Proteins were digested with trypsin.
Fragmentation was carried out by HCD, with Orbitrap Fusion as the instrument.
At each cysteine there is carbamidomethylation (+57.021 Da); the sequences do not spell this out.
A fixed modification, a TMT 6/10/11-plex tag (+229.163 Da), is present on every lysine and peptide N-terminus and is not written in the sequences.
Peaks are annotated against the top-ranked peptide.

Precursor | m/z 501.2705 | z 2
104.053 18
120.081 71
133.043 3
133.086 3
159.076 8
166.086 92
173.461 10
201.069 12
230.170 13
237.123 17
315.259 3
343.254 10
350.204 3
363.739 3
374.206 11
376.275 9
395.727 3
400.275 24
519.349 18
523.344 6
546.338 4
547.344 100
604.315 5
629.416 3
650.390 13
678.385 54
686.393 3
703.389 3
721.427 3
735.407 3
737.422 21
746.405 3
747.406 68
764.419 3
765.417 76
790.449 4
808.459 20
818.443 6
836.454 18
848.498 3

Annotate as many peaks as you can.
104.053 -> immonium M, 120.081 -> immonium F, 159.076 -> internal SA, 166.086 -> y1, 230.170 -> intact tag, 237.123 -> y2, 315.259 -> a1, 343.254 -> b1, 400.275 -> b2, 519.349 -> a3, 547.344 -> b3, 650.390 -> a4, 678.385 -> b4, 737.422 -> a5, 747.406 -> b5-H2O, 765.417 -> b5, 808.459 -> a6, 818.443 -> b6-H2O, 836.454 -> b6

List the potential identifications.
LGFMSAF
Estimated probability: 0.99

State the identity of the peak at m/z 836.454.
Ion b6 is the peak at m/z 836.454: the first 6 residues (LGFMSA), charge 1+.